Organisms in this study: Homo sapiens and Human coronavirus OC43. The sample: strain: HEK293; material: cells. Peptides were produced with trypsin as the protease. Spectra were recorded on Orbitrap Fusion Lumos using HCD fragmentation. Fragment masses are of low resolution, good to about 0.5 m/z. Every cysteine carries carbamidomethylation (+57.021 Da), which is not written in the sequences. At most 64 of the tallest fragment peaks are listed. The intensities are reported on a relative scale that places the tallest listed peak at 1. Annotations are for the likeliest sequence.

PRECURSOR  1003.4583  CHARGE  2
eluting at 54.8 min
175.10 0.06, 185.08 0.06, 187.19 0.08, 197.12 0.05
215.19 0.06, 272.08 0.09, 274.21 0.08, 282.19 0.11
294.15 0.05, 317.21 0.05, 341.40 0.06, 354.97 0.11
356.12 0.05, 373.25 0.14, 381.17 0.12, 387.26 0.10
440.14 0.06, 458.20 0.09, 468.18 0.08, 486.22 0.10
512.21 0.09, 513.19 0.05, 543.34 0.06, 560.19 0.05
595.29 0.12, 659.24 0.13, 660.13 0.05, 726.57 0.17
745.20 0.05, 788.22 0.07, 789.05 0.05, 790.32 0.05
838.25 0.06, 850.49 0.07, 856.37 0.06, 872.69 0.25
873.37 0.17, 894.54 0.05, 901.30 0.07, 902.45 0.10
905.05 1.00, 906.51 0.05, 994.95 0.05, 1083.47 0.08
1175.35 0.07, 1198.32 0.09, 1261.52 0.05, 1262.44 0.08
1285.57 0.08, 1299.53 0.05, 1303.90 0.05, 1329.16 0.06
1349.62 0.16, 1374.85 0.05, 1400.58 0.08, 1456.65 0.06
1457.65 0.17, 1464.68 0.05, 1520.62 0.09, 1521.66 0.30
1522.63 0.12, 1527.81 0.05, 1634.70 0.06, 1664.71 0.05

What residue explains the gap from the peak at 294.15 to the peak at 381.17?
The gap is 87.02, which matches serine (S), residue mass 87.03.

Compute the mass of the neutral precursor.
Applying (m/z − 1.00728) × 2 yields 2004.902 Da.

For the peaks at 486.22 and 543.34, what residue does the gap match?
That is a gap of 57.12, so it matches glycine (G) (residue mass 57.02).

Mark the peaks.
294.15 y2, 381.17 y3, 512.21 y4, 659.24 y5, 788.22 y6, 1261.52 y11, 1520.62 y14, 272.08 b3, 373.25 b4, 486.22 b5, 543.34 b6, 745.20 b8, 468.18 b5-H2O, 458.20 a5, 660.13 y5 isotope

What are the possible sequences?
VGDTLGDSSSSVLEFMSM[Oxidation]K
Assignment confidence: 0.98